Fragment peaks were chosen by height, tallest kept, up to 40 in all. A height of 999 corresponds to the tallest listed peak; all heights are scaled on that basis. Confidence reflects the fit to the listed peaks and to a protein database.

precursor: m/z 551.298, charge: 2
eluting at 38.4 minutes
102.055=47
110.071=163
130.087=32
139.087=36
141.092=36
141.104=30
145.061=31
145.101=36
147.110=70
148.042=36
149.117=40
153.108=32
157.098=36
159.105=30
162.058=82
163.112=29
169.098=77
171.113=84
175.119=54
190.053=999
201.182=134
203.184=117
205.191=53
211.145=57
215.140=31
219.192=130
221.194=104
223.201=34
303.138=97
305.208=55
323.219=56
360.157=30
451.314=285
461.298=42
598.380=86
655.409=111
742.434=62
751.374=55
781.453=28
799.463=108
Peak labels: 145.061: int GS, 162.058: a1, 171.113: int LG, 190.053: b1, 303.138: b2, 360.157: b3, 451.314: y1, 598.380: y2, 655.409: y3, 742.434: y4, 781.453: y5-H2O, 799.463: y5
Ranking:
1. [+42.0106]-M[+15.9949]LGSGFK[+304.2054] | almost certain
PTMs: acetylation on the N-terminus, oxidation on M1 and an iTRAQ 8-plex tag on K7 | Calculated mass: 1100.5843 Da | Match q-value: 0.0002 | Neutral mass: 1100.581 Da | Residues the ladder does not order: none

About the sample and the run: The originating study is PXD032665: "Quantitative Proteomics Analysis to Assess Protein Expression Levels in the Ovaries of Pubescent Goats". The sample is from Capra hircus. The protease used was trypsin. Instrument = Q Exactive HF.